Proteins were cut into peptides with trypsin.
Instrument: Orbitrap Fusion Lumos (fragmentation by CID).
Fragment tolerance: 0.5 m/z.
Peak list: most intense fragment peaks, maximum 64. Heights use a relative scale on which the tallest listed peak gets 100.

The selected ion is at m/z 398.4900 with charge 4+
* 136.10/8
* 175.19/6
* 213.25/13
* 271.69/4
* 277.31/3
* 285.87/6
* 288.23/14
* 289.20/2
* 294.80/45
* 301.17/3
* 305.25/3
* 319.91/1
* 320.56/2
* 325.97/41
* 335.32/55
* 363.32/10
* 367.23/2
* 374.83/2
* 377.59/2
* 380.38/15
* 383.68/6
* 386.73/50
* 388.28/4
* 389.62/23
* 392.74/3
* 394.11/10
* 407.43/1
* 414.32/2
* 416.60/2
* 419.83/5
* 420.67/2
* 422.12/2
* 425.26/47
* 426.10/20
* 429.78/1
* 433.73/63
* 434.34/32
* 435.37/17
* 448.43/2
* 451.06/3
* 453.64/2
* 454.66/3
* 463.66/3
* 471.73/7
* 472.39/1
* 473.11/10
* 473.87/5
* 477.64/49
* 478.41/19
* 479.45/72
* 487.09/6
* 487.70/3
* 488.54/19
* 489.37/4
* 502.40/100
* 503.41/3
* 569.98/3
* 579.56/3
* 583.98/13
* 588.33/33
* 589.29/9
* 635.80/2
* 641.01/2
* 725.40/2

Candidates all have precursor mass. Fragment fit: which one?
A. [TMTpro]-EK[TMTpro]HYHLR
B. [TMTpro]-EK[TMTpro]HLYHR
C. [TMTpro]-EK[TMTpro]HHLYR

A - [TMTpro]-EK[TMTpro]HYHLR.

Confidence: confident
Marked peaks: 175.19 is y1 +R, 288.23 is y2 +L, 425.26 is y3 +H, 213.25 is y3^2, 588.33 is y4 +Y, 294.80 is y4^2, 363.32 is y5^2 +H, 579.56 is y6^2 +K[TMTpro], 386.73 is y6^3, 434.34 is b1 +[TMTpro]-E, 433.73 is b2^2 +K[TMTpro], 502.40 is b3^2 +H, 583.98 is b4^2 +Y, 389.62 is b4^3, 473.11 is b6^3 +HL, 394.11 is precursor-H2O^4, 136.10 is immonium Y, 589.29 is y4 isotope